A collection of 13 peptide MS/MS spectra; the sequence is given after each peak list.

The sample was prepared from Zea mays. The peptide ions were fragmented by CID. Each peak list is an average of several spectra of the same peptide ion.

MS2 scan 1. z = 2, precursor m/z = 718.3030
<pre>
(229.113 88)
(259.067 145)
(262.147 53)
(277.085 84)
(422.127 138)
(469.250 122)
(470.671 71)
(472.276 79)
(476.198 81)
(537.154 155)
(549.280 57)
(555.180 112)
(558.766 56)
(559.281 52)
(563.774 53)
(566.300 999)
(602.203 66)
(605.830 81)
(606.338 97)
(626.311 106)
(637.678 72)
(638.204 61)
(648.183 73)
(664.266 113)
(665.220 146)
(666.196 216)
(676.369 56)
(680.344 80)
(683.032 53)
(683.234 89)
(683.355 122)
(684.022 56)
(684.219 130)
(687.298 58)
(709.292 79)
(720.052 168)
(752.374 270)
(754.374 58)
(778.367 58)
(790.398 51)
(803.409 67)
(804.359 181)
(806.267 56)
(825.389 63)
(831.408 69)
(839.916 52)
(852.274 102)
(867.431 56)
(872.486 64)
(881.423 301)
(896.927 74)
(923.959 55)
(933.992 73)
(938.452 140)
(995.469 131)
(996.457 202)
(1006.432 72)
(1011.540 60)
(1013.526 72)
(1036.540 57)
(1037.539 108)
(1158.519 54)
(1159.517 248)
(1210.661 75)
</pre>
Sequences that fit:
1) EM(ox)YN(deam)EWPFFR | high
Identified fragments: [(259.067, "b2-H2O"), (277.085, "b2"), (422.127, "b3-H2O"), (469.250, "y3"), (537.154, "b4-H2O"), (549.280, "y4-NH3"), (555.180, "b4"), (566.300, "y4"), (666.196, "b5-H2O"), (684.219, "b5"), (709.292, "prec-H2O++"), (752.374, "y5"), (852.274, "b6-H2O"), (881.423, "y6"), (996.457, "y7"), (1159.517, "y8")]

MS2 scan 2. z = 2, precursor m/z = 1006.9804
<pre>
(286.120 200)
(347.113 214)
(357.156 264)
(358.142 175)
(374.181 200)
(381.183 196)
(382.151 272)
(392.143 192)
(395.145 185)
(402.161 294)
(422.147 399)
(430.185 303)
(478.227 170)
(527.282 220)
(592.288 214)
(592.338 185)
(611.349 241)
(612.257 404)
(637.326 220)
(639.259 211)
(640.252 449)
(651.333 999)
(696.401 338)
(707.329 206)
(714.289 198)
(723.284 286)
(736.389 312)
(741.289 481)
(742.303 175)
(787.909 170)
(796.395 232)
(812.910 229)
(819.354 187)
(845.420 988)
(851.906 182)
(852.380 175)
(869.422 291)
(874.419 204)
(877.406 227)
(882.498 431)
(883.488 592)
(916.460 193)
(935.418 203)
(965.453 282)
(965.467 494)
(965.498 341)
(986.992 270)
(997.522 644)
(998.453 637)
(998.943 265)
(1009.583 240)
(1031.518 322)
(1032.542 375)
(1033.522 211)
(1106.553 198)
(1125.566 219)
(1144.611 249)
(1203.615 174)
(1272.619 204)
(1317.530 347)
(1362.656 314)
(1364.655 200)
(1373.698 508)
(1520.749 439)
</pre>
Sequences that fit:
1) GGFC(cam)AFTFQDSVGIEHLK | high
Identified fragments: [(422.147, "b4"), (430.185, "int. QDSV"), (612.257, "a6"), (640.252, "b6"), (696.401, "y6"), (723.284, "b7-H2O"), (741.289, "b7"), (742.303, "b7 M+1"), (787.909, "y14-NH3++"), (796.395, "y14++"), (877.406, "b16++"), (882.498, "y8"), (997.522, "y9"), (998.453, "prec-NH3++"), (998.943, "prec-NH3++ M+1"), (1125.566, "y10"), (1272.619, "y11"), (1317.530, "b12"), (1373.698, "y12"), (1520.749, "y13")]

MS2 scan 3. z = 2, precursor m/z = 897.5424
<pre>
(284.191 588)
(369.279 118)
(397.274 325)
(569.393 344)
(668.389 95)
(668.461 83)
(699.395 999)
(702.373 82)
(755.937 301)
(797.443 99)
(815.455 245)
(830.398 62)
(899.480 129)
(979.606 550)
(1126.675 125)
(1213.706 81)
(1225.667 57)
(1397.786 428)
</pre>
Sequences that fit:
1) GLLLPSSFPDVVPVIIK | fairly high
Identified fragments: [(284.191, "b3"), (369.279, "a4"), (397.274, "b4"), (569.393, "y5"), (668.389, "b7"), (668.461, "y6"), (699.395, "y13++"), (755.937, "y14++"), (797.443, "b8-H2O"), (815.455, "b8"), (979.606, "y9"), (1126.675, "y10"), (1213.706, "y11"), (1225.667, "b12"), (1397.786, "y13")]

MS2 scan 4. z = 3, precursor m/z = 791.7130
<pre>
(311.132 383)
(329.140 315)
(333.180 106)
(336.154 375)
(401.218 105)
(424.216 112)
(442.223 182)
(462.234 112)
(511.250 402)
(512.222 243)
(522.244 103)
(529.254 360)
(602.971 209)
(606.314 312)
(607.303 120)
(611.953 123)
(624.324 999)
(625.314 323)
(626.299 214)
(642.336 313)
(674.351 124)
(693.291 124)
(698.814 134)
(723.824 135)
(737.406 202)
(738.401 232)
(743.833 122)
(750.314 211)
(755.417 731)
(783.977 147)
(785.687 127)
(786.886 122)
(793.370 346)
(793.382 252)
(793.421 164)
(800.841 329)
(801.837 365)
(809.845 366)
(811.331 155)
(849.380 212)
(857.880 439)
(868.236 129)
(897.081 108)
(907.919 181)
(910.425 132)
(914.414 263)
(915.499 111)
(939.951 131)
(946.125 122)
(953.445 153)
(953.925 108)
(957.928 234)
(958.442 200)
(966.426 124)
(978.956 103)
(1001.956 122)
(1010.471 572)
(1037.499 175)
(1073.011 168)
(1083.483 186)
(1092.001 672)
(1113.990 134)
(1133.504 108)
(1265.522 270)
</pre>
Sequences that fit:
1) EAQISIIPDQDELHDFPAYAT | fairly high
Identified fragments: [(311.132, "b3-H2O"), (329.140, "b3"), (336.154, "y3-H2O"), (424.216, "b4-H2O"), (442.223, "b4"), (512.222, "b5-NH3"), (522.244, "y5"), (529.254, "b5"), (624.324, "b6-H2O"), (625.314, "b6-NH3"), (642.336, "b6"), (737.406, "b7-H2O"), (755.417, "b7"), (800.841, "y14-H2O++"), (809.845, "y14++"), (914.414, "y16-NH3++"), (957.928, "y17-NH3++"), (958.442, "y17-NH3++ M+1"), (1001.956, "b18-NH3++"), (1010.471, "b18++"), (1083.483, "b19-NH3++"), (1092.001, "b19++")]

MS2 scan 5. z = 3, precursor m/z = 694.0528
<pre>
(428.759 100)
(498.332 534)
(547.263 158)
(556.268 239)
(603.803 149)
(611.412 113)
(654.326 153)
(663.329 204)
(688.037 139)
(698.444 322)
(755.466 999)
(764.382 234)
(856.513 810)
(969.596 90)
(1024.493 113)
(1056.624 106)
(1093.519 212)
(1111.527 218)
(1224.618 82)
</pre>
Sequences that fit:
1) EIVGHVEPYSITGSLPLIR | fairly high
Identified fragments: [(428.759, "y8++"), (498.332, "y4"), (547.263, "b10-H2O++"), (556.268, "b10++"), (603.803, "b11-H2O++"), (611.412, "y5"), (654.326, "b12-H2O++"), (663.329, "b12++"), (688.037, "prec-H2O+++"), (698.444, "y6"), (755.466, "y7"), (764.382, "b7"), (856.513, "y8"), (969.596, "y9"), (1024.493, "b9"), (1056.624, "y10"), (1093.519, "b10-H2O"), (1111.527, "b10"), (1224.618, "b11")]

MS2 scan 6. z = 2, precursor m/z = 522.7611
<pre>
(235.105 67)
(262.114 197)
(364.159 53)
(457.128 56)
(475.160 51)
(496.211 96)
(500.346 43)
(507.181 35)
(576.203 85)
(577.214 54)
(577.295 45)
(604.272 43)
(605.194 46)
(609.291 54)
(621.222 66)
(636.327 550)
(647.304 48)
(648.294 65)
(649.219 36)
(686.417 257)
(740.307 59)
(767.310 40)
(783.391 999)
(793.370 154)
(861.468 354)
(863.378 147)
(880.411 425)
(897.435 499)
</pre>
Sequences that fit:
1) FNFNDFLK | fairly high
Identified fragments: [(262.114, "b2"), (621.222, "b5-NH3"), (636.327, "y5"), (767.310, "b6-H2O"), (783.391, "y6"), (880.411, "b7-H2O"), (897.435, "y7")]

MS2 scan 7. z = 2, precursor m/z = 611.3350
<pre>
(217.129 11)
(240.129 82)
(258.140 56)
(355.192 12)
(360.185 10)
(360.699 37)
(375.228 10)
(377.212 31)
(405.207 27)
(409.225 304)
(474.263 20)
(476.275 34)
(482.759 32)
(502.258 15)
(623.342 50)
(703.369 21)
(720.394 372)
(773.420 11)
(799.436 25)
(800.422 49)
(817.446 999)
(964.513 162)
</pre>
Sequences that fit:
1) GSIFPPFTSIR | high
Protein match: NADP-dependent malic enzyme, chloroplastic (MOD1, P16243); Location: 580-590; Taxon: Zea mays
Identified fragments: [(240.129, "b3-H2O"), (258.140, "b3"), (360.699, "y6++"), (375.228, "y3"), (377.212, "a4"), (405.207, "b4"), (409.225, "y7++"), (474.263, "a5"), (476.275, "y4"), (482.759, "y8++"), (502.258, "b5"), (623.342, "y5"), (703.369, "y6-NH3"), (720.394, "y6"), (799.436, "y7-H2O"), (800.422, "y7-NH3"), (817.446, "y7"), (964.513, "y8")]

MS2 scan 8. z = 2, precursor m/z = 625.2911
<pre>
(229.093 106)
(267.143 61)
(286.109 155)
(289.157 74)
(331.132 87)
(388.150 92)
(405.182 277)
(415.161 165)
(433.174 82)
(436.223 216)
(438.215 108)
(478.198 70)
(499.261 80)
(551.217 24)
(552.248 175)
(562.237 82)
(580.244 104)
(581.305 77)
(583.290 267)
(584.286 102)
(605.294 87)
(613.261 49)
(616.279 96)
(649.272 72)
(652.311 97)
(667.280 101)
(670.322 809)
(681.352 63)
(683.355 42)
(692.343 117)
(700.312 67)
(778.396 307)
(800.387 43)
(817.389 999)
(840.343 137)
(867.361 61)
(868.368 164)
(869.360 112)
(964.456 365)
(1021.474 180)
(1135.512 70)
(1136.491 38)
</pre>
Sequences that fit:
1) GGGGGFFSFFGGR | high
Identified fragments: [(229.093, "b4"), (286.109, "b5"), (289.157, "y3"), (405.182, "a6"), (415.161, "b6-H2O"), (433.174, "b6"), (436.223, "y4"), (552.248, "a7"), (562.237, "b7-H2O"), (580.244, "b7"), (583.290, "y5"), (584.286, "y5 M+1"), (616.279, "prec-H2O++"), (649.272, "b8-H2O"), (652.311, "y6-H2O"), (667.280, "b8"), (670.322, "y6"), (817.389, "y7"), (964.456, "y8"), (1021.474, "y9"), (1135.512, "y11")]

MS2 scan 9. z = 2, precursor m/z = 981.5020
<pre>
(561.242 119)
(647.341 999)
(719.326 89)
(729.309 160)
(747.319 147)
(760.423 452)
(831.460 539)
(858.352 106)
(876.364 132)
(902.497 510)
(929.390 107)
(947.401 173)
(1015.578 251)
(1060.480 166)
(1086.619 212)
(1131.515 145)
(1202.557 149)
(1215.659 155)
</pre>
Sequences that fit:
1) GSDLSTWEALAALPFLDR | fairly high
Identified fragments: [(561.242, "b6"), (647.341, "y5"), (719.326, "a7"), (729.309, "b7-H2O"), (747.319, "b7"), (760.423, "y6"), (831.460, "y7"), (858.352, "b8-H2O"), (876.364, "b8"), (902.497, "y8"), (929.390, "b9-H2O"), (947.401, "b9"), (1015.578, "y9"), (1060.480, "b10"), (1086.619, "y10"), (1131.515, "b11"), (1202.557, "b12"), (1215.659, "y11")]

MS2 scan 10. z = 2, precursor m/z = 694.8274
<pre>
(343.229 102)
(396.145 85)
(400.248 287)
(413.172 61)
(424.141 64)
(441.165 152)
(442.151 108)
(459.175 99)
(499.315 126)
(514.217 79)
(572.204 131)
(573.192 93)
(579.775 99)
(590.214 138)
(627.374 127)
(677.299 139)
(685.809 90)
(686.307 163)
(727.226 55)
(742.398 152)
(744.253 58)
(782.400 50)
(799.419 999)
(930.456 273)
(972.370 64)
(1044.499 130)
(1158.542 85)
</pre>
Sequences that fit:
1) ETNNMGDQVGPVK | high
Identified fragments: [(343.229, "y3"), (400.248, "y4"), (441.165, "b4-H2O"), (442.151, "b4-NH3"), (459.175, "b4"), (499.315, "y5"), (572.204, "b5-H2O"), (573.192, "b5-NH3"), (579.775, "y11++"), (590.214, "b5"), (627.374, "y6"), (685.809, "prec-H2O++"), (686.307, "prec-NH3++"), (742.398, "y7"), (744.253, "b7-H2O"), (782.400, "y8-NH3"), (799.419, "y8"), (930.456, "y9"), (972.370, "b9-NH3"), (1044.499, "y10"), (1158.542, "y11")]

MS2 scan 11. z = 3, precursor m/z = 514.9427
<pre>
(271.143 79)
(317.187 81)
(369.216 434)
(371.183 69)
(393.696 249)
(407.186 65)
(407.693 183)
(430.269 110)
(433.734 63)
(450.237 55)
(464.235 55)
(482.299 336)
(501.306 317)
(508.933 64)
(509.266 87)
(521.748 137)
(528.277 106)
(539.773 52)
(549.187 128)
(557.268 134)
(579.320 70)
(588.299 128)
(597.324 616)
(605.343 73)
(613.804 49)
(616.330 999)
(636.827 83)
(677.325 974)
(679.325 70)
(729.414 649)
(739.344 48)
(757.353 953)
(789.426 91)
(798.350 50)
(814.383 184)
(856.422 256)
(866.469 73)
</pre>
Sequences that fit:
1) GGRPPPDHLDALAAR | high
Identified fragments: [(271.143, "b3"), (317.187, "y3"), (371.183, "int. DALA"), (407.186, "int. PPPD"), (407.693, "b8++"), (430.269, "y4"), (433.734, "y8++"), (464.235, "b9++"), (501.306, "y5"), (508.933, "prec-H2O+++"), (509.266, "prec-H2O+++ M+1"), (521.748, "b10++"), (539.773, "y10++"), (557.268, "b11++"), (588.299, "y11++"), (613.804, "b12++"), (616.330, "y6"), (636.827, "y12++"), (677.325, "b7"), (729.414, "y7"), (814.383, "b8"), (866.469, "y8")]

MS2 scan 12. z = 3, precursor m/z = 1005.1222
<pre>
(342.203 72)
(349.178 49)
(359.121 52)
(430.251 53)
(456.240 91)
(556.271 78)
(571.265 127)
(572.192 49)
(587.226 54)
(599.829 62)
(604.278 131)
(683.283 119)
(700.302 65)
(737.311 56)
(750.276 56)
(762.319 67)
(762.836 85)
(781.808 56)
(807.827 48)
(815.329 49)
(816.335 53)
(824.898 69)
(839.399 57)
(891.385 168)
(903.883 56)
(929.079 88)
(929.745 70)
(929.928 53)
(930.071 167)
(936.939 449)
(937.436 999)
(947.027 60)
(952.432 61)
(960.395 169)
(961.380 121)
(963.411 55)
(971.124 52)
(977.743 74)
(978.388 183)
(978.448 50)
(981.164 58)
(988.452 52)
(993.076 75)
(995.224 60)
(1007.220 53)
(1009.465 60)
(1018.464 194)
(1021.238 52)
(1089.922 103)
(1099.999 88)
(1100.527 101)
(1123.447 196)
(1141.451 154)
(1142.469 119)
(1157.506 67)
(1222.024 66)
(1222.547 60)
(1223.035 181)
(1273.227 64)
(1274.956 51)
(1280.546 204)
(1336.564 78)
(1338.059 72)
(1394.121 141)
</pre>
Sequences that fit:
1) EVLNDEDYYPERPGEPDC(cam)PYLLSSR | high
Identified fragments: [(342.203, "b3"), (349.178, "y3"), (456.240, "b4"), (571.265, "b5"), (604.278, "y10++"), (683.283, "b6-NH3"), (700.302, "b6"), (762.319, "b12++"), (815.329, "b7"), (891.385, "y22+++"), (903.883, "b15++"), (929.079, "y23+++"), (936.939, "y16++"), (937.436, "y16++ M+1"), (960.395, "b8-H2O"), (961.380, "b8-NH3"), (978.388, "b8"), (978.448, "y8-NH3"), (1009.465, "y17-H2O++"), (1018.464, "y17++"), (1089.922, "b18++"), (1099.999, "y18++"), (1123.447, "b9-H2O"), (1141.451, "b9"), (1142.469, "b9 M+1"), (1157.506, "y19++"), (1222.024, "y20++"), (1336.564, "y22++")]

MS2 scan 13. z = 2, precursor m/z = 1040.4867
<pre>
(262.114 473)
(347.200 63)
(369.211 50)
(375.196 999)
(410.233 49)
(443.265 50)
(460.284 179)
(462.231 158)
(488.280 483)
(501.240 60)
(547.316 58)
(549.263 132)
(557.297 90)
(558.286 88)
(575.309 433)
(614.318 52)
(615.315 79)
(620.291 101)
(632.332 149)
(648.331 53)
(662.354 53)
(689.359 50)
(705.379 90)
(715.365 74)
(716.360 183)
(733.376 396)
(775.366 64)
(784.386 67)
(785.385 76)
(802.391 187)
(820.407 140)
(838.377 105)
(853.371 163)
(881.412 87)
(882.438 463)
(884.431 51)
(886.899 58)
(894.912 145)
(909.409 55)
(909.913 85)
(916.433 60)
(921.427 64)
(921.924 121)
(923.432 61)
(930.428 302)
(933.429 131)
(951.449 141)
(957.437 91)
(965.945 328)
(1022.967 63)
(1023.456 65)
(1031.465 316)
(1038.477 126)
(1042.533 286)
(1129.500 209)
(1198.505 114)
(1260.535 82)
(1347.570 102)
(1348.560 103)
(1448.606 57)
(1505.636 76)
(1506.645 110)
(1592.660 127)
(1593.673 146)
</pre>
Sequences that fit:
1) FNIISGTSMSC(cam)PHVSGIAAM | high
Identified fragments: [(262.114, "b2"), (347.200, "a3"), (375.196, "b3"), (460.284, "a4"), (462.231, "y5"), (488.280, "b4"), (547.316, "a5"), (549.263, "y6"), (557.297, "b5-H2O"), (558.286, "b5-NH3"), (575.309, "b5"), (614.318, "b6-H2O"), (632.332, "b6"), (648.331, "y7"), (705.379, "a7"), (715.365, "b7-H2O"), (733.376, "b7"), (785.385, "y8"), (802.391, "b8-H2O"), (820.407, "b8"), (838.377, "b16++"), (853.371, "y17++"), (882.438, "y9"), (894.912, "b17++"), (909.913, "y18++"), (921.427, "b18-H2O++"), (921.924, "b18-NH3++"), (930.428, "b18++"), (933.429, "b9-H2O"), (951.449, "b9"), (957.437, "b19-NH3++"), (965.945, "b19++"), (1031.465, "prec-H2O++"), (1038.477, "b10"), (1129.500, "y11"), (1198.505, "b11"), (1260.535, "y12"), (1347.570, "y13"), (1348.560, "y13 M+1"), (1448.606, "y14"), (1505.636, "y15"), (1506.645, "y15 M+1"), (1592.660, "y16"), (1593.673, "y16 M+1")]